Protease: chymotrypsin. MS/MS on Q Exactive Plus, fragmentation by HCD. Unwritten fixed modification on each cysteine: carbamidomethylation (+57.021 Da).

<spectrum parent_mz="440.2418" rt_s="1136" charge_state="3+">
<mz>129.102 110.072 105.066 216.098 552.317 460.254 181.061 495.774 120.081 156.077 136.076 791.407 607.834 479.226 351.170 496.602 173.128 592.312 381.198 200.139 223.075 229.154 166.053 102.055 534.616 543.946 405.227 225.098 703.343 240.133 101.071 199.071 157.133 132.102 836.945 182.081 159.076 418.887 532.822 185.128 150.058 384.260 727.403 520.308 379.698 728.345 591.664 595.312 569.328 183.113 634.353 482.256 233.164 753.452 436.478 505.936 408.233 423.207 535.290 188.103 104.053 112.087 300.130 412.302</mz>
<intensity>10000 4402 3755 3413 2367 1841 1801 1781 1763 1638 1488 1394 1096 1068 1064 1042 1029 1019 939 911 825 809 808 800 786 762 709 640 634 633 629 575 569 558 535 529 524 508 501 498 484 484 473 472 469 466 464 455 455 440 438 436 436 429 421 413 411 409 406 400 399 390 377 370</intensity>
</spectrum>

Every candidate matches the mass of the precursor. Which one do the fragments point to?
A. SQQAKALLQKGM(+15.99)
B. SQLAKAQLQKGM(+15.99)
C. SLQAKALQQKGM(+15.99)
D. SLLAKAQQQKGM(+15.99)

Answer: B

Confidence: firm
Annotation: 101.07: immonium Q, 102.06: y1-CH4SO+, 104.05: immonium M, 159.08: y2-CH4SO+, 166.05: y1+, 188.10: a2+, 199.07: b2-NH3+, 216.10: b2+, 223.08: y2+, 351.17: y3+, 384.26: internal-LAKA, 460.25: y8++, 479.23: y4+, 495.77: y9++, 552.32: y10++, 592.31: y5+, 607.83: y11-NH3++, 703.34: y6-NH3+, 727.40: b7+, 791.41: y7+